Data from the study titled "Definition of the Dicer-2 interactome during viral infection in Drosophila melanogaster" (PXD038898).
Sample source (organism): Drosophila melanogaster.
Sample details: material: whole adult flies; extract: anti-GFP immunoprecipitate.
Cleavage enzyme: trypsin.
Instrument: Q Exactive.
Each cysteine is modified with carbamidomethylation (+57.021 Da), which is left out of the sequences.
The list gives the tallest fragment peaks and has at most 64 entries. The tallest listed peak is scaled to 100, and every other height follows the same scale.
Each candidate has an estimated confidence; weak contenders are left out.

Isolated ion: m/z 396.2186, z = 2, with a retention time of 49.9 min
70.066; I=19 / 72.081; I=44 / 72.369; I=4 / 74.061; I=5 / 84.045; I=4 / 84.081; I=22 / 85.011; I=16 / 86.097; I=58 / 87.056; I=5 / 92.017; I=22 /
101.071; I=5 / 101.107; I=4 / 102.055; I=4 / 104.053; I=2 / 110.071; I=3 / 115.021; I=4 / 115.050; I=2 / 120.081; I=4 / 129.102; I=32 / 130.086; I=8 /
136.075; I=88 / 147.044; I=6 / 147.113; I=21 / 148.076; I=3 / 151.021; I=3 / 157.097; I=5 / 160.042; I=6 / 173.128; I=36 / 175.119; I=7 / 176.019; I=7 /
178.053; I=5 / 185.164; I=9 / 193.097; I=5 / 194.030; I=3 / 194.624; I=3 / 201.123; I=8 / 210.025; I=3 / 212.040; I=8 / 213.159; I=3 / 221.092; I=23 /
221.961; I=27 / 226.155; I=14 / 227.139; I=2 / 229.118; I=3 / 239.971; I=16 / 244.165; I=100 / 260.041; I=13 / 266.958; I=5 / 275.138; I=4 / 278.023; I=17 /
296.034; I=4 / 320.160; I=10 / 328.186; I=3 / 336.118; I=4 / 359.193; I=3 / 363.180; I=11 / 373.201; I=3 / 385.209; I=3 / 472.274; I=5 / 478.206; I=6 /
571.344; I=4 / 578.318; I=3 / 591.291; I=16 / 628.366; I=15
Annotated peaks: y_1+ +K = 147.113 | y_2+ +P = 244.165 | y_3+ +D = 359.193 | y_4+ +I = 472.274 | y_5+ +V = 571.344 | y_6+ +G = 628.366 | b_2+ +YG = 221.092 | b_3+ +V = 320.160 | y_1-H2O+ = 129.102 | y_1-NH3+ = 130.086 | y_2-H2O+ = 226.155 | y_2-NH3+ = 227.139 | a_2+ = 193.097 | internal-GV = 157.097 | internal-VI-CO = 185.164 | internal-ID-CO = 201.123 | internal-VI = 213.159 | internal-ID = 229.118 | internal-VID = 328.186 | internal-GVID = 385.209 | immonium P = 70.066 | immonium V = 72.081 | immonium K-NH3 = 84.081 | immonium L/I = 86.097 | immonium K = 101.107 | immonium Y = 136.075
Likeliest peptide: YGVIDPK
Match confidence: 99%
Chemical formula: C37H58N8O11
Mass error: +0.2 ppm
Bonds covered: 6 of 6
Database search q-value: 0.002
Order not shown by the fragments: none